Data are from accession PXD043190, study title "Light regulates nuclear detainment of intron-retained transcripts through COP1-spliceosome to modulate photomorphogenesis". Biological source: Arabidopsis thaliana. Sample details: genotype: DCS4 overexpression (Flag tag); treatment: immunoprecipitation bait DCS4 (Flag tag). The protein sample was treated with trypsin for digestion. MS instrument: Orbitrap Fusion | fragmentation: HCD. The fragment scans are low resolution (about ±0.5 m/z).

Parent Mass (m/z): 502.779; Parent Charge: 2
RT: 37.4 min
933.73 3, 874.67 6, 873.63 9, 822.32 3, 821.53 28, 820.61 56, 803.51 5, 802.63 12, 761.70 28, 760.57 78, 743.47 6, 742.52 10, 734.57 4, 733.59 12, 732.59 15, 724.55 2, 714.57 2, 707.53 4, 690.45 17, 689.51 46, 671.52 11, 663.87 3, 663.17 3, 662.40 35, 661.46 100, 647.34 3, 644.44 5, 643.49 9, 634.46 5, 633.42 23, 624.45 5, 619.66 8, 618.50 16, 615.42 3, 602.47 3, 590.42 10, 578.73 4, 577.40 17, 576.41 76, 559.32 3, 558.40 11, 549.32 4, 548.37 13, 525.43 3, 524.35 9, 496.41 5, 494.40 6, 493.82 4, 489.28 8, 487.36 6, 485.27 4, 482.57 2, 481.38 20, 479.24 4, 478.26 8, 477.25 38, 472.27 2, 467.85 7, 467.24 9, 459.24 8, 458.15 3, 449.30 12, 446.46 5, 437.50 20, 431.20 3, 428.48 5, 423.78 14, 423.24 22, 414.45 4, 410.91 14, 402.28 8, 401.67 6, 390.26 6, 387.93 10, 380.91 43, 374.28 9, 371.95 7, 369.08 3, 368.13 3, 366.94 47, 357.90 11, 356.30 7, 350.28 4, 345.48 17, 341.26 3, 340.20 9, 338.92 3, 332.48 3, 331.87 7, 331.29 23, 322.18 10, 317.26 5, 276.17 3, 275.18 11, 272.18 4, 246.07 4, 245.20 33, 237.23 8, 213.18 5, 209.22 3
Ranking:
- ALSDHHVLL | 90%
- ALSDHHVIL | 10%
Intensity explained: 42%
Observed mass: 1003.543 Da
Specificity: one end was not made by the enzyme
Peak labels for the first candidate: 245.20 y2, 272.18 b3, 380.91 b7++, 410.91 y7++, 481.38 y4, 482.57 y4 isotope, 524.35 b5, 525.43 b5 isotope, 618.50 y5, 619.66 y5 isotope, 643.49 b6-H2O, 644.44 b6-H2O isotope, 661.46 b6, 662.40 b6 isotope, 742.52 b7-H2O, 760.57 b7, 761.70 b7 isotope, 802.63 y7-H2O, 803.51 y7-H2O isotope, 820.61 y7, 821.53 y7 isotope, 873.63 b8, 874.67 b8 isotope, 933.73 y8